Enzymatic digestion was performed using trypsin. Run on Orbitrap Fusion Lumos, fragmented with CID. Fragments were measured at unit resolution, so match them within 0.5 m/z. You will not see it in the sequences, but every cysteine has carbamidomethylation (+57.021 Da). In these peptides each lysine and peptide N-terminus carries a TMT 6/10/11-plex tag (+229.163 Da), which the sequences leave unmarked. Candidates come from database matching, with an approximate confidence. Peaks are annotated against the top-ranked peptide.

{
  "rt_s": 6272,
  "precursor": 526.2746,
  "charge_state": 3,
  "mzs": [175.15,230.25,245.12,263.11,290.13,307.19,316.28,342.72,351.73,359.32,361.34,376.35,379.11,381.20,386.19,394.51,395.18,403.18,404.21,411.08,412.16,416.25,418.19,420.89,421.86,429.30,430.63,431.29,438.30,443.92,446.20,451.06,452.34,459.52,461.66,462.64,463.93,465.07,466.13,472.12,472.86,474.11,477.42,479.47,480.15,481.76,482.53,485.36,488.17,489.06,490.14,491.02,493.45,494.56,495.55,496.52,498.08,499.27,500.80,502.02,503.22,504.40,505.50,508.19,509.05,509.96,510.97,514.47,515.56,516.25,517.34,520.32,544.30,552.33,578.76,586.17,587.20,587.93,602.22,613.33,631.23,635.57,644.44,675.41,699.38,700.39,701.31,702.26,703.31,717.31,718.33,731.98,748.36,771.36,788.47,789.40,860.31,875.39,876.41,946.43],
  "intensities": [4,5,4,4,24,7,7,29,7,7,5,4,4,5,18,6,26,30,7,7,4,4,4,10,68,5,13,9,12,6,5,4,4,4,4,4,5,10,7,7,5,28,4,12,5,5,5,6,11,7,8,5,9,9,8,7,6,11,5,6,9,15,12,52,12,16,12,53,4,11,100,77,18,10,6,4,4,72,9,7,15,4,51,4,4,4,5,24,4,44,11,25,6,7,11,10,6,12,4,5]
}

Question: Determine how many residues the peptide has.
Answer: It has 13 residues.

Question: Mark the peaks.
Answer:
- y1+, 175.15
- y2+, 290.13
- b6++ or y7++, 395.18
- y3+, 403.18
- y3+ isotope, 404.21
- b7-H2O++, 421.86
- b7++, 430.63
- b2+, 431.29
- y8++, 438.30
- y4+ or y9++, 474.11
- b8++, 488.17
- y10-H2O++, 508.19
- a3+, 516.25
- y10++, 517.34
- prec-H2O+++, 520.32
- b3+, 544.30
- b9++, 552.33
- b10++, 587.93
- y5+, 602.22
- b4-H2O+, 613.33
- b4+ or y12++, 631.23
- b11++, 644.44
- b5+, 702.26
- b5+ isotope, 703.31
- y6+, 717.31
- y6+ isotope, 718.33
- y7+, 788.47
- y8+, 875.39
- y8+ isotope, 876.41
- y9+, 946.43

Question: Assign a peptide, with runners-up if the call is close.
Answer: SNISASADQALDR
Match probability: 99%

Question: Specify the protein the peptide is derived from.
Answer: Tensin 1 (Tns1, A0A8I6A656), residues 304 to 316 (other genes whose proteins hold it: 1).

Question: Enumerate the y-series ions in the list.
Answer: y1, y2, y3, y5, y6, y7, y8, y9 and y10.